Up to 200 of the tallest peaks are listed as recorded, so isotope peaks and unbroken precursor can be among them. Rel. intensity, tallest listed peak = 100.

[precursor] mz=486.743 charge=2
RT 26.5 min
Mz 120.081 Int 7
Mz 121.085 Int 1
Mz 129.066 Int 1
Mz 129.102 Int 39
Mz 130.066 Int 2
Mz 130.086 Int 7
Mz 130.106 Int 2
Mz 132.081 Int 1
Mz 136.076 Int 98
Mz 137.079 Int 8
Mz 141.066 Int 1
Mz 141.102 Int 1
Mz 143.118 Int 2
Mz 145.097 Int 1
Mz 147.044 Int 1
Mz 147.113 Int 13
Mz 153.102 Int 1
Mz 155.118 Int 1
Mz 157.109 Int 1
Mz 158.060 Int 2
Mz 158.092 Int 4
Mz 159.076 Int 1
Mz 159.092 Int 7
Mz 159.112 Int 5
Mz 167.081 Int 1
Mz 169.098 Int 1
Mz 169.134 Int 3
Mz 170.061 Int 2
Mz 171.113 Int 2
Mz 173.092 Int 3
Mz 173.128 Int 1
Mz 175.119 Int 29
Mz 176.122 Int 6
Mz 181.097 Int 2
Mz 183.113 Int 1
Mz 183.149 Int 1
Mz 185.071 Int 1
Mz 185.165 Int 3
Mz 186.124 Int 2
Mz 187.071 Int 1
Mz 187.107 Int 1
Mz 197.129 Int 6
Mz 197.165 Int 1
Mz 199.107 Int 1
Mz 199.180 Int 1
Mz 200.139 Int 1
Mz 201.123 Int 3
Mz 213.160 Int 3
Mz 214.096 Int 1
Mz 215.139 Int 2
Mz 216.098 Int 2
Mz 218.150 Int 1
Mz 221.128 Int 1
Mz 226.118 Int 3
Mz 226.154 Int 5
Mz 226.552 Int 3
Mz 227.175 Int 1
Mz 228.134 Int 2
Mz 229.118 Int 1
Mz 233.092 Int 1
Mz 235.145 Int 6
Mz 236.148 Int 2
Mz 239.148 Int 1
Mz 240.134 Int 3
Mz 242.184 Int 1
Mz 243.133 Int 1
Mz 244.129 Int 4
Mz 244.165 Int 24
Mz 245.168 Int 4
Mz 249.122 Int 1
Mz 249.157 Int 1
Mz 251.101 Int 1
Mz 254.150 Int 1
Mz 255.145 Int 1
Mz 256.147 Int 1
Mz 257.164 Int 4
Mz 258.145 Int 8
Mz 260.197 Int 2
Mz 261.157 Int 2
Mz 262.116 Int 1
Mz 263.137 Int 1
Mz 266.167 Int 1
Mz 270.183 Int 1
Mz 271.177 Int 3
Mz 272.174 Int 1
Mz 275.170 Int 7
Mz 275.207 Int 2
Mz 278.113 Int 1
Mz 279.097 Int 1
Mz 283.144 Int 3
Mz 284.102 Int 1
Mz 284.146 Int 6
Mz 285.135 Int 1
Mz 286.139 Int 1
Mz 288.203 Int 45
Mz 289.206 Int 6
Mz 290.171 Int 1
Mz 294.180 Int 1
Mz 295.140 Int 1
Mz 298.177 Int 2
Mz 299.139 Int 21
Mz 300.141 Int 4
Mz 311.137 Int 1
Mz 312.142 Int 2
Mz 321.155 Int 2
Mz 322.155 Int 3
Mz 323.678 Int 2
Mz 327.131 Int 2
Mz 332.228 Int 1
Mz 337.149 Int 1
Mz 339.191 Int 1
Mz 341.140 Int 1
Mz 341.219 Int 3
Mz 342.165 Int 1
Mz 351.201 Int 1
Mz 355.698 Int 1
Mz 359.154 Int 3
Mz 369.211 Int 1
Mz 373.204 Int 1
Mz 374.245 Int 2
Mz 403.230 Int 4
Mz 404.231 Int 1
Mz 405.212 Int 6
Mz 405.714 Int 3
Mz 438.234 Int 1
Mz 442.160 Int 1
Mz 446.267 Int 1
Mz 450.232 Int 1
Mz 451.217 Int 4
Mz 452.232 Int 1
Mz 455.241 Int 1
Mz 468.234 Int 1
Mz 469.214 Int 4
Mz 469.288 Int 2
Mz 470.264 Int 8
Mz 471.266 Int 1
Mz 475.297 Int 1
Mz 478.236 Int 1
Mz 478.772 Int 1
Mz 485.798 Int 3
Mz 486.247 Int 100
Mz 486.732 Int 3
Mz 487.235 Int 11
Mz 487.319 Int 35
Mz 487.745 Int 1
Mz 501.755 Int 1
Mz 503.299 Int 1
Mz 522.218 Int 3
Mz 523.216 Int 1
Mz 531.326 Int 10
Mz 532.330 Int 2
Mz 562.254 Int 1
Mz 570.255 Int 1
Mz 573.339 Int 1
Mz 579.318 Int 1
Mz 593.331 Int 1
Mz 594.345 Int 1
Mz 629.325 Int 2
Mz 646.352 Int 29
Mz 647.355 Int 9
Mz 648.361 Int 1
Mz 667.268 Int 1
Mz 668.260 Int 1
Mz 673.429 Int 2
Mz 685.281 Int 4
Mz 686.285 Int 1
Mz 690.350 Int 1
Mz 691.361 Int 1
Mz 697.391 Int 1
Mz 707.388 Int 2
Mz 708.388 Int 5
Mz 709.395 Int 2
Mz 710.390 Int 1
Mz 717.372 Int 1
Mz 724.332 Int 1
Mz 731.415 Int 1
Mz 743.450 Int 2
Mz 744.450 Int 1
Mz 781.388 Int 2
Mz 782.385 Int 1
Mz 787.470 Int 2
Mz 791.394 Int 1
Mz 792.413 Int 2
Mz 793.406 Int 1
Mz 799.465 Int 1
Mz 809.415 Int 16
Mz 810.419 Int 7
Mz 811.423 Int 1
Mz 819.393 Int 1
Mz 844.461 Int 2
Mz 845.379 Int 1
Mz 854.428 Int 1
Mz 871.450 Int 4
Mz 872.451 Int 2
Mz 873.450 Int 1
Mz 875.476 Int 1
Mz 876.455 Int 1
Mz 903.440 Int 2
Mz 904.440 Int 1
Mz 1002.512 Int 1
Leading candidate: YYDKDIR [very high, 99%]
Molecular formula: C44H65N11O14
Theoretical neutral mass: 971.4712 Da
Share of listed intensity explained: 41%
Bonds covered: 6 of 6
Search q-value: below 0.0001
Precursor neutral mass: 971.471 Da
Peptide ends: one end was not made by the enzyme
Order not fixed by the main ion series: none
Interpreted peaks: 136.076 (imm Y); 288.203 (y_2); 175.119 (y_1); 646.352 (y_5); 299.139 (a_2); 809.415 (y_6); 531.326 (y_4); 647.355 (y_5 iso1); 137.079 (imm Y iso1); 810.419 (y_6 iso1); 405.212 (y_6++); 176.122 (y_1 iso1); 289.206 (y_2 iso1); 244.129 (internal DK); 257.164 (y_4-H2O++); 685.281 (b_5); 403.230 (y_3); 158.092 (y_1-NH3); 300.141 (a_2 iso1); 522.218 (internal YDKD); 201.123 (internal DI-CO); 271.177 (y_2-NH3); 405.714 (y_6++ iso1); 359.154 (internal DKD); 532.330 (y_4 iso1); 629.325 (y_5-NH3); 323.678 (y_5++); 327.131 (b_2); 811.423 (y_6 iso2); 686.285 (b_5 iso1); 266.167 (y_4++); 648.361 (y_5 iso2); 404.231 (y_3 iso1); 251.101 (internal YD-CO); 229.118 (internal DI); 667.268 (b_5-H2O); 279.097 (internal YD); 442.160 (b_3); 157.109 (y_1-H2O); 668.260 (b_5-NH3); 570.255 (b_4)

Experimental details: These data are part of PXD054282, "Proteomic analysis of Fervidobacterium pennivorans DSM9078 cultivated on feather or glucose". Origin (species): Fervidobacterium pennivorans DSM 9078. Recorded for this sample: strain: DSM 9078; genome: CP003260. Digestion: trypsin. Instrument = Orbitrap Exploris 480.